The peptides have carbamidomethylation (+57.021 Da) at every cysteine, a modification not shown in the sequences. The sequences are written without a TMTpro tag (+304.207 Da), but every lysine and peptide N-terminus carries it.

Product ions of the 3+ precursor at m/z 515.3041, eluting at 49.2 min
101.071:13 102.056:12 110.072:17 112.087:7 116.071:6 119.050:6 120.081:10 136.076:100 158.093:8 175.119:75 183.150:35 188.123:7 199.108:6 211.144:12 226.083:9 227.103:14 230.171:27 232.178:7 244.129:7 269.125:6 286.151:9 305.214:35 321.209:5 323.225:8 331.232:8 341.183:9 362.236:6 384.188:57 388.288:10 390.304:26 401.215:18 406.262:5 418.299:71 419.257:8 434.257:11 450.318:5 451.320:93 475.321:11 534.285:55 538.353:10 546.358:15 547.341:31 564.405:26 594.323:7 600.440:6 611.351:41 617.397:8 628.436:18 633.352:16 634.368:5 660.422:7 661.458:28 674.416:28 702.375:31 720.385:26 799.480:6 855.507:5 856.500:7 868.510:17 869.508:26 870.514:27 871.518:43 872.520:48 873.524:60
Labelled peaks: 451.320: y1 +K; 564.405: y2 +I; 661.458: y3 +P; 331.232: y3++; 419.257: b1 +N; 534.285: b2 +D; 633.352: b3 +V; 720.385: b4 +S; 702.375: b4-H2O; 136.076: Y immonium; 305.214: intact tag
Top hit: NDVSYPIK
Probability correct: 0.99
Molecular formula: C58[13C]14H116N12[15N]4O20 | Monoisotopic mass: 1542.8903 Da | Mass error: +0.1 ppm | Bonds covered: 7 of 7 | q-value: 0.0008 | Residues the ladder does not order: none

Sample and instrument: The origin of the sample is Arabidopsis thaliana. The study asks how autophagy contributes to acquired thermotolerance in Arabidopsis lacking the HSP70 co-chaperone FES1a. atg7 and atg7 fes1a seedlings were heat-acclimated, exposed to lethal heat stress and allowed to recover for 24 h, with unstressed seedlings as controls, in three biological replicates. Proteomes were compared by TMT quantitative proteomics. Sample details: material: seedlings; medium: MS solid medium. The peptides result from digestion with trypsin. Acquisition details: instrument Q Exactive HF, fragmentation HCD.